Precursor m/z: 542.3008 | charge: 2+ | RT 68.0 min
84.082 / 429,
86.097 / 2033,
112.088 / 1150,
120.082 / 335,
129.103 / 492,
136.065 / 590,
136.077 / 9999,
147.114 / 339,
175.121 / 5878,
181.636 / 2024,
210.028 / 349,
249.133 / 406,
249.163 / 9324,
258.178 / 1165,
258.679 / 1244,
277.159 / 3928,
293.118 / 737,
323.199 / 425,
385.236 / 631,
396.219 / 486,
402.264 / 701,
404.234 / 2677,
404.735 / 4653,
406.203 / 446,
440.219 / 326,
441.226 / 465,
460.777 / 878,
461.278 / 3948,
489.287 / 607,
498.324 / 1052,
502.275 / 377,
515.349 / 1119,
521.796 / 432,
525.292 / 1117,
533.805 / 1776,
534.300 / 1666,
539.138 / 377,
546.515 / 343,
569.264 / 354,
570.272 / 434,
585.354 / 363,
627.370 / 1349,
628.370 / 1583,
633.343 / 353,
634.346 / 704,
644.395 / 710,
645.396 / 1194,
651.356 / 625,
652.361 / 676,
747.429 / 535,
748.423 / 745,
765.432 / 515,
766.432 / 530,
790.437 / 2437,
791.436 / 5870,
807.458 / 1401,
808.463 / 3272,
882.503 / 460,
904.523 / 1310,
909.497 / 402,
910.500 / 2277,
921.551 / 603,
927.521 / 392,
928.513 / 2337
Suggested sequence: YLYEIARR, probability 99%
Modified residues: none
Monoisotopic mass: 1082.5873 Da
Precursor mass error: -0.2 ppm
Intensity explained: 51%
Bond coverage: 6 of 7
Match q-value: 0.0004
Fragment assignments:
84.082 / 429 = unassigned,
86.097 / 2033 = imm. L/I,
112.088 / 1150 = imm. R-17,
120.082 / 335 = unassigned,
129.103 / 492 = unassigned,
136.065 / 590 = unassigned,
136.077 / 9999 = imm. Y,
147.114 / 339 = unassigned,
175.121 / 5878 = y1,
181.636 / 2024 = unassigned,
210.028 / 349 = unassigned,
249.133 / 406 = unassigned,
249.163 / 9324 = a2,
258.178 / 1165 = y4^2,
258.679 / 1244 = unassigned,
277.159 / 3928 = b2,
293.118 / 737 = internal YE,
323.199 / 425 = unassigned,
385.236 / 631 = y3-17,
396.219 / 486 = unassigned,
402.264 / 701 = y3,
404.234 / 2677 = y6^2,
404.735 / 4653 = unassigned,
406.203 / 446 = internal LYE,
440.219 / 326 = b3,
441.226 / 465 = unassigned,
460.777 / 878 = y7^2,
461.278 / 3948 = unassigned,
489.287 / 607 = unassigned,
498.324 / 1052 = y4-17,
502.275 / 377 = unassigned,
515.349 / 1119 = y4,
521.796 / 432 = unassigned,
525.292 / 1117 = unassigned,
533.805 / 1776 = unassigned,
534.300 / 1666 = unassigned,
539.138 / 377 = unassigned,
546.515 / 343 = unassigned,
569.264 / 354 = b4,
570.272 / 434 = unassigned,
585.354 / 363 = unassigned,
627.370 / 1349 = y5-17,
628.370 / 1583 = unassigned,
633.343 / 353 = unassigned,
634.346 / 704 = unassigned,
644.395 / 710 = y5,
645.396 / 1194 = unassigned,
651.356 / 625 = unassigned,
652.361 / 676 = unassigned,
747.429 / 535 = unassigned,
748.423 / 745 = unassigned,
765.432 / 515 = unassigned,
766.432 / 530 = unassigned,
790.437 / 2437 = y6-17,
791.436 / 5870 = unassigned,
807.458 / 1401 = y6,
808.463 / 3272 = unassigned,
882.503 / 460 = unassigned,
904.523 / 1310 = unassigned,
909.497 / 402 = b7,
910.500 / 2277 = unassigned,
921.551 / 603 = unassigned,
927.521 / 392 = unassigned,
928.513 / 2337 = unassigned

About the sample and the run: In terms of species, the sample is from Mus musculus. Experimental condition: material: keratinocytes; genotype: Cre-inducible TurboID-MAP3K1 transgenic. The proteins had been digested by trypsin. The instrument in this experiment was Orbitrap Eclipse; ions were fragmented by HCD.